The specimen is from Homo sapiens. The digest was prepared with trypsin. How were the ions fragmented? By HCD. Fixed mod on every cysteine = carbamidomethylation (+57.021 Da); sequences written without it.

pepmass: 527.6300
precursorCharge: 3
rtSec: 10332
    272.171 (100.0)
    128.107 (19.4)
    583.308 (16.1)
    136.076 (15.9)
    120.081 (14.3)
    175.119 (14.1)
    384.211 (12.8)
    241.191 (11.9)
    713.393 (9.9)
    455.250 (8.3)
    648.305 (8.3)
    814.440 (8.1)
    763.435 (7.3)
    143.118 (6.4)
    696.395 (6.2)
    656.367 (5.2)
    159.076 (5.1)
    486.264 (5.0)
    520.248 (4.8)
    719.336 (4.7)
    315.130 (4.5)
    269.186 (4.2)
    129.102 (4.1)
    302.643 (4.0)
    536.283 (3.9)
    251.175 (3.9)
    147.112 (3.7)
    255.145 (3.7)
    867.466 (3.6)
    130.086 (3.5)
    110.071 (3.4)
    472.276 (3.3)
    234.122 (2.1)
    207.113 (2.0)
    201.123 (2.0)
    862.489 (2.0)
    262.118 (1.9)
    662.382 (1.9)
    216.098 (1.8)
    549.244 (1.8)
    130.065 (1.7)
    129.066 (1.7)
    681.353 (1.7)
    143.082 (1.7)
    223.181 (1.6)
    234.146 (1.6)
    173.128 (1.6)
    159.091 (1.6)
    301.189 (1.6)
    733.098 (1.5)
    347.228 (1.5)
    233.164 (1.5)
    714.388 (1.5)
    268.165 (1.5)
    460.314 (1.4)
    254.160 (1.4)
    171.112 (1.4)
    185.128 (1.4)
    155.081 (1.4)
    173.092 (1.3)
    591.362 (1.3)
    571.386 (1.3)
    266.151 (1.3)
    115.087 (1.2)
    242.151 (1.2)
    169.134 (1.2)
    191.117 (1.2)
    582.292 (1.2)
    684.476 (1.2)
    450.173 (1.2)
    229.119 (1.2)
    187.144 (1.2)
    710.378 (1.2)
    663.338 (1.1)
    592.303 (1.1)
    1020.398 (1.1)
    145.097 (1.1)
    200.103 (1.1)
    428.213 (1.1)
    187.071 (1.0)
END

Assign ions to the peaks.
y1 175.119; y2 272.171; y4 486.264; y6 656.367; y7 713.393; y8 814.440; b2 269.186; b3 384.211; b4 455.250; b5 583.308; b6 696.395; y2-H2O 254.160; y2-NH3 255.145; y9-H2O 867.466; b2-H2O 251.175; a1 128.107; a2 241.191; int(GI-CO) 143.118; int(AT-CO) 145.097; int(AT-H2O) 155.081; int(TG) 159.076; int(GI) 171.112; int(AT) 173.092; int(LA) 185.128; int(DA) 187.071; int(AQ) 200.103; int(LD-CO) 201.123; int(TGG) 216.098; int(LD) 229.119; int(QL) 242.151; int(DAQ) 315.130; int(LDAQ) 428.213

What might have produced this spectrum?
(ac)-LLDAQLATGGIVDPR (99%)

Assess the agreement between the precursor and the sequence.
Error in ppm: +7.1 (calculated m/z 527.6263).

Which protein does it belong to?
Plectin (PLEC, Q15149), residues 3936 to 3950.

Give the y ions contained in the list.
y1, y2, y4, y6, y7 and y8.